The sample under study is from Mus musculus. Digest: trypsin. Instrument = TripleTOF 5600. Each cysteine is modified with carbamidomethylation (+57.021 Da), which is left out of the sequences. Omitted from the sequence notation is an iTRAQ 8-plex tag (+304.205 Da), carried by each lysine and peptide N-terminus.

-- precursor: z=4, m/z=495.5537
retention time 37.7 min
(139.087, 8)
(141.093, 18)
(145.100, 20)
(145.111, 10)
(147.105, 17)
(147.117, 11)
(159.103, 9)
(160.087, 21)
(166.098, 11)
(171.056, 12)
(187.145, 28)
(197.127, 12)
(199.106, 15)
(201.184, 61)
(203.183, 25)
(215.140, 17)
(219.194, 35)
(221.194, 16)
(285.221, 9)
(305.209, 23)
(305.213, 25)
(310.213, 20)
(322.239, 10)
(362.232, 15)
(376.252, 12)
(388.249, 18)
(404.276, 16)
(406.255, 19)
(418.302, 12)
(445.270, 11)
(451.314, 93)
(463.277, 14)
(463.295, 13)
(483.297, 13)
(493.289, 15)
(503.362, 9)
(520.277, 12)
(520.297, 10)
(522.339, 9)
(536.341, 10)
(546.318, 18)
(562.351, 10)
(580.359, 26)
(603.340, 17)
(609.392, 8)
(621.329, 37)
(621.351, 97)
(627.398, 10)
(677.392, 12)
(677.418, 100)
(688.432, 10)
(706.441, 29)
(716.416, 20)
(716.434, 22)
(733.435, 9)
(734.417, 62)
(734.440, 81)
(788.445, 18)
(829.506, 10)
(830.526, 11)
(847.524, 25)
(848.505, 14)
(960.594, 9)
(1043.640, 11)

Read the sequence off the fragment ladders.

Precursor at m/z 495.5537 and 4+, hence neutral mass 1978.186 Da.

Take water plus a proton (19.018) as the start and read the y series from the C-terminus:
y1 451.314: +432.296 = K(+304.21)
y2 580.359: +129.045 = E
y3 677.418: +97.059 = P
From the final y ion to the full peptide (MH+): 1301.77 = an open gap

b series, N-terminal residue first, counted from a proton (1.007):
b1 406.255: +405.248 = T with the terminal +304.21
b2 463.277: +57.022 = G
b4 621.351: +158.074 = possibly A + S, or G + T (order not shown)
b5 734.440: +113.089 = L/I
b6 847.524: +113.084 = L/I
b7 960.594: +113.070 = L/I

Across the two ladders, b 960.594 to the complement of y 677.418: 342.19 = possibly R + W (order not shown)

Putting the steps together: TG{158.074}LLL{342.19}PEK. This is not a full sequence. L stands for leucine or isoleucine, which have the same mass.

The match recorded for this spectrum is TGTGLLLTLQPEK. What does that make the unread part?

- TG: calculated 158.069, observed 158.074
- TLQ: calculated 342.190, observed 342.19
The peptide's calculated mass is 1978.192 Da.

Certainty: 99%
Ion assignments: 187.15 = internal LT-CO, 197.13 = internal LT-H2O, 215.14 = internal LT, 305.21 = cleaved tag, 406.26 = b1, 445.27 = b2-H2O, 451.31 = y1, 463.28 = b2, 536.34 = a3, 546.32 = b3-H2O, 562.35 = y2-H2O, 580.36 = y2, 603.34 = b4-H2O, 621.35 = b4, 677.42 = y3, 706.44 = a5, 716.42 = b5-H2O, 734.44 = b5, 788.45 = y4-NH3, 829.51 = b6-H2O, 847.52 = b6, 960.59 = b7, 1043.64 = b8-H2O